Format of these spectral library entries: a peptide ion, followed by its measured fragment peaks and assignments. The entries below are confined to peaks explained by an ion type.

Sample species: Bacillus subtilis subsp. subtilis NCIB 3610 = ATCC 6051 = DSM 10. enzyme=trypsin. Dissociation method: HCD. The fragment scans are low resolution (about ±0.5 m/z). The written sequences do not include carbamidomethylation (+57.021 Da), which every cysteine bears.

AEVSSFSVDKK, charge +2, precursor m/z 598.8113
201.08	100	b2
257.17	6	y2-H2O
275.17	42	y2
300.14	13	b3
369.18	5	b4-H2O
372.18	3	y3-H2O
373.18	3	y3-NH3
387.25	5	b4
390.24	22	y3
449.39	19	y8^2
456.18	2	b5-H2O
472.21	7	y4-NH3
489.24	10	y4
498.92	18	y9^2
554.33	9	y10-H2O^2
558.25	3	y5-H2O
576.21	22	y5
577.37	7	y5+i
723.33	18	y6
724.27	5	y6+i
792.39	2	y7-H2O
810.34	30	y7
811.29	10	y7+i
879.40	8	y8-H2O
897.37	83	y8
898.46	28	y8+i
996.45	38	y9
997.50	16	y9+i
Reliability: 99%